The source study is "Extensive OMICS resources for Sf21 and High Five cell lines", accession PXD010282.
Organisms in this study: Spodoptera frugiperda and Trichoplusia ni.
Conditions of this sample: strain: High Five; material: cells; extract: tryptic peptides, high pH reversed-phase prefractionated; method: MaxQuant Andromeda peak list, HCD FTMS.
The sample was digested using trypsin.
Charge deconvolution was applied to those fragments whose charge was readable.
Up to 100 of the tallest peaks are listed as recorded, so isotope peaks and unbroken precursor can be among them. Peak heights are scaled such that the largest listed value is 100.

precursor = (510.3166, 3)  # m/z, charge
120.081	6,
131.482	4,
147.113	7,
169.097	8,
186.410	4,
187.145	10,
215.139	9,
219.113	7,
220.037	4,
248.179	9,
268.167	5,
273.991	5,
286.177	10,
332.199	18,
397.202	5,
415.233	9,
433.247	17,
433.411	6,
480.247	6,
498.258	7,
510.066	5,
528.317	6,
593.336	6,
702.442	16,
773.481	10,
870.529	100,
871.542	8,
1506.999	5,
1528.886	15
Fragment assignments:
ion	m/z
y1 +K	147.11
y3(2+) +II	187.15
y6 +VET	702.44
y7 +A	773.48
y8 +P	870.53
b2 +TL	215.14
b3 +A	286.18
b4 +F	433.25
b3-H2O	268.17
b4-H2O	415.23
b5-H2O	528.32
internal-PA	169.10
internal-AF	219.11
internal-LAF	332.20
internal-PAVET	498.26
Imm-F	120.08
Putative IDs:
1. TLAFLIPAVETIIK (confident)
Modified residues: none
Chemical formula: C74H125N15O19
Calculated monoisotopic mass: 1527.9276 Da
Precursor error: +0.2 ppm
Bonds covered: 8 of 13
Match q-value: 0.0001
Source protein: ATP-dependent RNA helicase (LOC113496756, A0A7E5VU63)
Observed mass: 1527.928 Da
Stretches of unproven order: T1-L2, V9-T11